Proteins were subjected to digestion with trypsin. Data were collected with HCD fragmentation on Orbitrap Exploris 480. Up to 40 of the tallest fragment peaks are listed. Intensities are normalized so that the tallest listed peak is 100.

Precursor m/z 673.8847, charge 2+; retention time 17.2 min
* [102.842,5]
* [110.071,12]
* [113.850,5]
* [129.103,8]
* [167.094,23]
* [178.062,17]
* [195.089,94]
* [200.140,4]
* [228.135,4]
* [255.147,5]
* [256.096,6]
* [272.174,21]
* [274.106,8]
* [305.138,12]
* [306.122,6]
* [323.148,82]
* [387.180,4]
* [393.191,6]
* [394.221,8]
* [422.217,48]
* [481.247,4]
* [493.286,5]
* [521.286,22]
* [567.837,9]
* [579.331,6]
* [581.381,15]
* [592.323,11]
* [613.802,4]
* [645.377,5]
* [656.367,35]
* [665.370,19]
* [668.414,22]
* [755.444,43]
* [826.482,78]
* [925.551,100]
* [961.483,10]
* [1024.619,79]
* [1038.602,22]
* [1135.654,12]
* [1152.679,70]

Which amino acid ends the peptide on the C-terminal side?
Arginine, R.

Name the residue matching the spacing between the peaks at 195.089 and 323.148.
A gap of 128.059 fits glutamine (Q), residue mass 128.059.

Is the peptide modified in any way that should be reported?
The answer is no.

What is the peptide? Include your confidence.
GHQVVASSPLVPR
Match confidence: confident

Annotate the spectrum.
110.071 is imm. H, 167.094 is a2, 195.089 is b2, 200.140 is QV-CO internal, 228.135 is QV internal, 255.147 is y2-NH3, 272.174 is y2, 305.138 is b3-H2O, 306.122 is b3-NH3, 323.148 is b3, 394.221 is a4, 422.217 is b4, 521.286 is b5, 567.837 is y11-H2O++, 581.381 is y5, 592.323 is b6, 645.377 is y12++, 665.370 is prec-NH3++, 668.414 is y6, 755.444 is y7, 826.482 is y8, 925.551 is y9, 1024.619 is y10, 1135.654 is y11-NH3, 1152.679 is y11

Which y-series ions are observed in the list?
y2, y5, y6, y7, y8, y9, y10, y11 and y12.

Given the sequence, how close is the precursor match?
The calculated m/z comes out at 673.8806, for an error of +6.1 ppm.